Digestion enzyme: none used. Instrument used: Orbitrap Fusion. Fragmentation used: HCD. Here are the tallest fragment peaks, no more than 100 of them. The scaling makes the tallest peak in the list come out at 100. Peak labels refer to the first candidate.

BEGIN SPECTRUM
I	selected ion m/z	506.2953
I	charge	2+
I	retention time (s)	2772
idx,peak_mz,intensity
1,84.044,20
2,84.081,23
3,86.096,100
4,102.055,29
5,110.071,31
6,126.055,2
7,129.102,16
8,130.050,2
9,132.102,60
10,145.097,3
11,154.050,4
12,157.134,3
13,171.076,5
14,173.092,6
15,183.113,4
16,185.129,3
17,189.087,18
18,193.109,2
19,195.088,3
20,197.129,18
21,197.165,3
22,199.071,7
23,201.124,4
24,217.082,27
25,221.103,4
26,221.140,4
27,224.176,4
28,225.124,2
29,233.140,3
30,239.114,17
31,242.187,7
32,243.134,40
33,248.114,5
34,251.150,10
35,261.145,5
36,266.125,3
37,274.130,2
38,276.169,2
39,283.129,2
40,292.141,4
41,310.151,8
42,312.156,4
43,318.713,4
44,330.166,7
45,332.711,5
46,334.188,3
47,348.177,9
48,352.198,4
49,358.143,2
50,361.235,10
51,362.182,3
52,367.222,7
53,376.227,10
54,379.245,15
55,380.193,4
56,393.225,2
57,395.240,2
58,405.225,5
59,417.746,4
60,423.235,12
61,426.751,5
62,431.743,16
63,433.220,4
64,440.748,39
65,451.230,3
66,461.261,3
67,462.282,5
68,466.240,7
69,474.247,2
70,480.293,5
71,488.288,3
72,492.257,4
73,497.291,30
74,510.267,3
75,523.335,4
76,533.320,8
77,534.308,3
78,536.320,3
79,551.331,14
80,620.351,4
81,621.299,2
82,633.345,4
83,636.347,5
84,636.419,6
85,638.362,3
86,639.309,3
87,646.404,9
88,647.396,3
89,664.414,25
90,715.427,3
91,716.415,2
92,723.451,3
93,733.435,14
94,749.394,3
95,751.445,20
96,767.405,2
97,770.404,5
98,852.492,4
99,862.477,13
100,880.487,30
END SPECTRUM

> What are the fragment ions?
imm. E-H2O at 84.044 | imm. K-NH3 at 84.081 | imm. L/I at 86.096 | imm. E at 102.055 | imm. H at 110.071 | y1 at 132.102 | internal-TA-CO at 145.097 | internal-AL-CO at 157.134 | internal-TA at 173.092 | internal-LS-H2O at 183.113 | internal-AL at 185.129 | internal-SE-CO at 189.087 | internal-SE-H2O at 199.071 | internal-LS at 201.124 | internal-SE at 217.082 | internal-HT-H2O at 221.103 | b2-H2O at 224.176 | internal-HT at 239.114 | b2 at 242.187 | y2-H2O at 243.134 | internal-LH at 251.150 | y2 at 261.145 | b5 2+ at 276.169 | internal-HTA-H2O at 292.141 | internal-HTA at 310.151 | y3-H2O at 330.166 | b6 2+ at 332.711 | internal-LHT-H2O at 334.188 | y3 at 348.177 | internal-LHT at 352.198 | b3-H2O at 361.235 | b7-H2O 2+ at 367.222 | b7 2+ at 376.227 | b3 at 379.245 | internal-LHTA at 423.235 | b8-H2O 2+ at 431.743 | b8 2+ at 440.748 | y4 at 461.261 | b4-H2O at 462.282 | b4 at 480.293 | prec-H2O 2+ at 497.291 | a5 at 523.335 | b5-H2O at 533.320 | b5-NH3 at 534.308 | b5 at 551.331 | y6 at 633.345 | a6 at 636.419 | b6-H2O at 646.404 | b6 at 664.414 | a7 at 723.451 | b7-H2O at 733.435 | b7 at 751.445 | y7 at 770.404 | a8 at 852.492 | b8-H2O at 862.477 | b8 at 880.487

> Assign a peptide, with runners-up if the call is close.
1. KLHTALSEL [99%]

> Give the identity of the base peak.
For m/z 86.096, the assignment is imm. L/I: the immonium ion of leucine or isoleucine.